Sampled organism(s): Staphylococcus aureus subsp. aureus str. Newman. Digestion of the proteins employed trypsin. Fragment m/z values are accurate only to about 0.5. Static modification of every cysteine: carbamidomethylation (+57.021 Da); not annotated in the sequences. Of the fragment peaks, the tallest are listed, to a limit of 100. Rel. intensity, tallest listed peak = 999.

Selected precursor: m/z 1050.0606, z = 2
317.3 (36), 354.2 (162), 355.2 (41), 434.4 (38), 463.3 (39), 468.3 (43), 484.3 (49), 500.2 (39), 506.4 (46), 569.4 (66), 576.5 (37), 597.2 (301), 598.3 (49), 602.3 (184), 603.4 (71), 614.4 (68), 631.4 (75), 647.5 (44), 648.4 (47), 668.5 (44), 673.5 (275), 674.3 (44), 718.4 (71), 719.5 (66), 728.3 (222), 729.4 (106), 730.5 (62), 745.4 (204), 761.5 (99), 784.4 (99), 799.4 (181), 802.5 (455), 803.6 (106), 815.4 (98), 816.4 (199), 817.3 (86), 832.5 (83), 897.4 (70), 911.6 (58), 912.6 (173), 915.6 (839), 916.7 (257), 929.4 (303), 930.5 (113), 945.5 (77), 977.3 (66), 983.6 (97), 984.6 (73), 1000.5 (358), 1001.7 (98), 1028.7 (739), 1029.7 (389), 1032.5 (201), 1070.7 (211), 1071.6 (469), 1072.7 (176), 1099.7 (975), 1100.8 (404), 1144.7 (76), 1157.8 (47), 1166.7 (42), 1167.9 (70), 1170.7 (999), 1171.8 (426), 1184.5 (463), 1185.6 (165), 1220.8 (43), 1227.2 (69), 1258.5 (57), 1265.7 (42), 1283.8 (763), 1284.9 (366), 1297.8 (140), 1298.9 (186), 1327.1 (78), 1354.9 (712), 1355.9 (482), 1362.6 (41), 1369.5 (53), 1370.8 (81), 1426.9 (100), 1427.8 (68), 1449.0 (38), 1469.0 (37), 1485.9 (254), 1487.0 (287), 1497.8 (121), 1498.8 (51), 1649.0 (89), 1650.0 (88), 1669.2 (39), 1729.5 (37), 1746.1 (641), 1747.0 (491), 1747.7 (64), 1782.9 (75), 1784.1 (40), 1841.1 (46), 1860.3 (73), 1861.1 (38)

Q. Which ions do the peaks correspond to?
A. 1170.7: y12, 1099.7: y11, 915.6: y9, 1283.8: y13, 1028.7: y10, 1354.9: y14, 1746.1: y17, 1747.0: y17 isotope, 1355.9: y14 isotope, 1071.6: b11, 1184.5: b12, 802.5: y8, 1171.8: y12 isotope, 1100.8: y11 isotope, 1029.7: y10 isotope, 1284.9: y13 isotope, 1000.5: b10, 929.4: b9, 1487.0: y15 isotope, 673.5: y7, 916.7: y9 isotope, 1485.9: y15, 728.3: b7-NH3, 745.4: b7, 816.4: b8, 602.3: y6, 799.4: b8-NH3, 1072.7: b11 isotope, 1185.6: b12 isotope, 354.2: b4, 1297.8: b13, 1497.8: b15, 930.5: b9 isotope, 803.6: y8 isotope, 729.4: b7-NH3 isotope, 1426.9: b14, 784.4: y8-H2O, 983.6: b10-NH3, 1649.0: y16, 1650.0: y16 isotope, 817.3: b8 isotope, 1782.9: b18, 984.6: b10-NH3 isotope, 603.4: y6 isotope, 1427.8: b14 isotope, 614.4: b6, 911.6: b9-H2O, 1498.8: b15 isotope, 674.3: y7 isotope, 1166.7: b12-H2O, 355.2: b4 isotope, 1784.1: b18 isotope, 434.4: b5-NH3, 317.3: y3

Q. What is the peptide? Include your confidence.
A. PAANPYMALAAILEAGLDGIK (secure)

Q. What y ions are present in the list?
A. y3, y6, y7, y8, y9, y10, y11, y12, y13, y14, y15, y16 and y17.

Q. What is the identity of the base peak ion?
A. For m/z 1170.7, the assignment is y12: the last 12 residues (AAILEAGLDGIK), charge 1+.

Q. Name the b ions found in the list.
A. b4, b6, b7, b8, b9, b10, b11, b12, b13, b14, b15 and b18.